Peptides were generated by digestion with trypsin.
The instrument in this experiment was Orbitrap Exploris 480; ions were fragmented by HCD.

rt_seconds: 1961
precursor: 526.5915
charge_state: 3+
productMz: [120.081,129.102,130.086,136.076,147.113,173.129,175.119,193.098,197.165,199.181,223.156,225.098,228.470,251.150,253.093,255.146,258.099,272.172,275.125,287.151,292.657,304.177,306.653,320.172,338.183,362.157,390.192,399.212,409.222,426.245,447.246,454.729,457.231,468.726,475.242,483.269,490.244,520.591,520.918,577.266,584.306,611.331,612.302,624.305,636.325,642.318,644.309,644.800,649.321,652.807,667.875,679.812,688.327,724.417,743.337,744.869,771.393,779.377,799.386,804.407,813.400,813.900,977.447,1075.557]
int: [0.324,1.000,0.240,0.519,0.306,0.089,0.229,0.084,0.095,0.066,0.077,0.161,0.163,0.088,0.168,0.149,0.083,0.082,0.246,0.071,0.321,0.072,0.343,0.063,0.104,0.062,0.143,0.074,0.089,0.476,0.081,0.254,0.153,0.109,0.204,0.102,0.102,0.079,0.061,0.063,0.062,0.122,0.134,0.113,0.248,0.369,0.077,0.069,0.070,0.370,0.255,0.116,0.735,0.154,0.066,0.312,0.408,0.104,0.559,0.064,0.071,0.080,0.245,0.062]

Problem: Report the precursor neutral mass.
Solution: In daltons, 1576.753, from (m/z − 1.00728) × 3.

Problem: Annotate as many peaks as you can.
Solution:
175.119 y1 +R
272.172 y2 +P
426.245 y4 +PG
642.318 y6 +DT
779.377 y7 +H
390.192 y7^2
304.177 b2 +FR
636.325 b5 +QFG
799.386 b6 +Y
468.726 b7^2 +H
255.146 y2-NH3
409.222 y4-NH3
624.305 y6-H2O
287.151 b2-NH3
644.800 b11-H2O^2
771.393 a6
520.591 parent-H2O^3
520.918 parent-NH3^3
120.081 imm(F)
136.076 imm(Y)

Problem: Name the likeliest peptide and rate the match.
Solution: FRQFGYHDTPGPR (confident)

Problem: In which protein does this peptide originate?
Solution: Zinc finger and SCAN domain-containing protein 21 (ZSCAN21, Q9Y5A6), residues 48 to 60.

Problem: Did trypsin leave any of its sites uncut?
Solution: missed=1; after R2.

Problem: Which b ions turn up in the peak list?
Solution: b2, b5, b6 and b7.